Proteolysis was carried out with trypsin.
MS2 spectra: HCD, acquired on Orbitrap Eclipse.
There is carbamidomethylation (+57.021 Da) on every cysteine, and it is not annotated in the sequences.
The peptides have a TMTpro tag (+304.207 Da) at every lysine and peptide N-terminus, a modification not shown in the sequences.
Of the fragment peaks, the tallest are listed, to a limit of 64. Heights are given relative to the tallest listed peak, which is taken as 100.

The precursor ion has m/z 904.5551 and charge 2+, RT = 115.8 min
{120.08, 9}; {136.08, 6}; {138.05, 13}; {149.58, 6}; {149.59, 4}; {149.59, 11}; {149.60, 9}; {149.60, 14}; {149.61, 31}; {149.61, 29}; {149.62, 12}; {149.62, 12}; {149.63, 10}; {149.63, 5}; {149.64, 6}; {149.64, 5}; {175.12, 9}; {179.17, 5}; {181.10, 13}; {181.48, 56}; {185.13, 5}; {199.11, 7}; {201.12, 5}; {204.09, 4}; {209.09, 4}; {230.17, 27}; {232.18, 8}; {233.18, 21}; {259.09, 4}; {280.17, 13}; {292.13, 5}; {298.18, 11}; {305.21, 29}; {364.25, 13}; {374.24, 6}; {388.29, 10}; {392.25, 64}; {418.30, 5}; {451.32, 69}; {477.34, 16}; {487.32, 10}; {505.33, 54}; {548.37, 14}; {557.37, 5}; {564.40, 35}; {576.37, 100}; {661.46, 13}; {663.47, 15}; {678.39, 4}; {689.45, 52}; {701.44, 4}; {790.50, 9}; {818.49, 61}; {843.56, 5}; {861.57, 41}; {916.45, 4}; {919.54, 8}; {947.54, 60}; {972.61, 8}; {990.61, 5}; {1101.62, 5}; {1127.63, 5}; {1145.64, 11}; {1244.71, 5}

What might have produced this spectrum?
SLALEEPTVIK
Confidence in the match: confident, 99%

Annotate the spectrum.
- 181.10: int PT-18
- 185.13: int LA
- 199.11: int PT
- 201.12: int TV
- 259.09: int EE
- 280.17: int PTV-18
- 298.18: int PTV
- 305.21: intact tag
- 364.25: a1
- 392.25: b1
- 451.32: y1
- 477.34: a2
- 487.32: b2-18
- 505.33: b2
- 548.37: a3
- 564.40: y2
- 576.37: b3
- 661.46: a4
- 663.47: y3
- 689.45: b4
- 790.50: a5
- 818.49: b5
- 843.56: y5-18
- 861.57: y5
- 919.54: a6
- 947.54: b6
- 972.61: y6-18
- 990.61: y6
- 1127.63: b8-18
- 1145.64: b8
- 1244.71: b9

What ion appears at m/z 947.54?
At m/z 947.54: b6, corresponding to the first 6 residues (SLALEE), charge 1+.

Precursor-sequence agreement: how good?
The theoretical m/z is 904.5549, which gives an error of +0.2 ppm.

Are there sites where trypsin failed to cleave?
No.